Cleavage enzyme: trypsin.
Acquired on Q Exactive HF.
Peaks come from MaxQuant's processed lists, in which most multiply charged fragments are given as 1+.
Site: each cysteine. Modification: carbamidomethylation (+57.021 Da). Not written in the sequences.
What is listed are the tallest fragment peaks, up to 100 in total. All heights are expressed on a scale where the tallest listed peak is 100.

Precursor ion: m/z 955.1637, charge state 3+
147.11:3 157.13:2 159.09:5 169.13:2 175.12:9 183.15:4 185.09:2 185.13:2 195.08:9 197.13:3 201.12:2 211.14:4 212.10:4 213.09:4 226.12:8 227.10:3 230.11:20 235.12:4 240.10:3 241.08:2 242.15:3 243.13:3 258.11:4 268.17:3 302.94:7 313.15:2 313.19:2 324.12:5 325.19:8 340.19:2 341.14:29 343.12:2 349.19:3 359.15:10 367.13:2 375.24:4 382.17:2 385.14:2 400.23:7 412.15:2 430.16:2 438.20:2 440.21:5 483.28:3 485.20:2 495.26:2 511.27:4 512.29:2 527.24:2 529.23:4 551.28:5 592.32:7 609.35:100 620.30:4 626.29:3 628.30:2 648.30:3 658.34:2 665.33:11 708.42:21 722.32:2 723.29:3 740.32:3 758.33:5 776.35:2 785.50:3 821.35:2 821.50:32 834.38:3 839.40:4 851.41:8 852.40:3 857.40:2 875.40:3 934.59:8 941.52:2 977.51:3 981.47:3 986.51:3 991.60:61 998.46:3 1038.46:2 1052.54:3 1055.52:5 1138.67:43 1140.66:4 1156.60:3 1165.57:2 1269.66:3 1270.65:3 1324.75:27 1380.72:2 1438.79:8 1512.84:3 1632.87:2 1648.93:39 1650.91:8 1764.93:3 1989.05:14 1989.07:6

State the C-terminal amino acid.
Arginine (R)

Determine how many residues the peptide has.
Peptide length = 26 residues.

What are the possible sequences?
TQESGSSVVPQDPLNWFGILVPHSLR (0.99)

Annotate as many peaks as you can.
imm. W = 159.09, int VP-CO = 169.13, y(1) = 175.12, int PL-CO = 183.15, int VP = 197.13, int SL = 201.12, int PL = 211.14, b(2)-H2O = 212.10, b(2)-NH3 = 213.09, int PQ = 226.12, b(2) = 230.11, int PH = 235.12, int QE-H2O = 240.10, int QE = 258.11, int VPQ = 325.19, b(3)-H2O = 341.14, b(3) = 359.15, y(3) = 375.24, int PQDP = 438.20, int VPQD = 440.21, b(5)-H2O = 485.20, y(4)-NH3 = 495.26, int PLNW = 511.27, y(4) = 512.29, int PQDPL = 551.28, y(5)-NH3 = 592.32, y(5) = 609.35, int PLNWF = 658.34, int PQDPLN = 665.33, y(6) = 708.42, b(8)-H2O = 758.33, b(8) = 776.35, y(7) = 821.50, b(9)-H2O = 857.40, b(9) = 875.40, y(8) = 934.59, y(17)-NH3 2+ = 986.51, y(9) = 991.60, y(10) = 1138.67, y(11) = 1324.75, y(12) = 1438.79, y(14) = 1648.93, y(17) = 1989.07

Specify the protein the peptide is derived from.
Vacuolar ATPase assembly protein VMA22 (Ccdc115, G3HXE0), residues 110 to 135.

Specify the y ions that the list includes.
y1, y3, y4, y5, y6, y7, y8, y9, y10, y11, y12, y14 and y17.

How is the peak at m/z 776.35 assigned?
What appears at m/z 776.35 is b(8), namely the first 8 residues (TQESGSSV), charge 1+.